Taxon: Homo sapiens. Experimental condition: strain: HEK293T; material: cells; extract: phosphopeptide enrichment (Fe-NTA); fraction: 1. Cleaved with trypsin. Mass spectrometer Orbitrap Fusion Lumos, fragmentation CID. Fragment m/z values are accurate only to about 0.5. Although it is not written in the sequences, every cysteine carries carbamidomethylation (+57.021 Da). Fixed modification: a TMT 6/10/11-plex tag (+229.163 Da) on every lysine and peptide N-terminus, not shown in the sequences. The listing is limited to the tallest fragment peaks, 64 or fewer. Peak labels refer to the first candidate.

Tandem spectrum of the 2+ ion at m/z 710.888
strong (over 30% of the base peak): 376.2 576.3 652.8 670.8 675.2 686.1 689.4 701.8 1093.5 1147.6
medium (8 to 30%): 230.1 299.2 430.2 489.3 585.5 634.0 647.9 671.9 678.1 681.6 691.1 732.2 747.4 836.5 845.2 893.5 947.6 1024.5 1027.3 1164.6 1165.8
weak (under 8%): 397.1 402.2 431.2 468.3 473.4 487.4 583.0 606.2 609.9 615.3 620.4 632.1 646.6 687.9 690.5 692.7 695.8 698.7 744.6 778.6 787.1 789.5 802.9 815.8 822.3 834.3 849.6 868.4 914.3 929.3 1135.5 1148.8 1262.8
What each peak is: y1 = 376.2, y2 = 489.3, y3 = 576.3, y4 = 689.4, y5 = 836.5, y6 = 893.5, y7 = 1024.5, b1 = 397.1, b4 = 732.2, b5 = 845.2, b2-H3PO4 = 430.2, b3-H3PO4 = 487.4, b5-H3PO4 = 747.4, b6-H3PO4 = 834.3, b6-H2O = 914.3, b7-H3PO4 = 947.6, b7-H2O = 1027.3, p-H2O++ = 701.8, b2-H3PO4 13C = 431.2, y4 13C = 690.5
Best candidate: S[+79.9663]MGFLSIK (confidence 99%)
Mods: phosphorylation on S1
Backbone bonds with an ion: 7 of 7
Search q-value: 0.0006
Source protein: Tyrosine-protein phosphatase non-receptor type 13 (PTPN13, Q12923)
Neutral mass: 1419.761 Da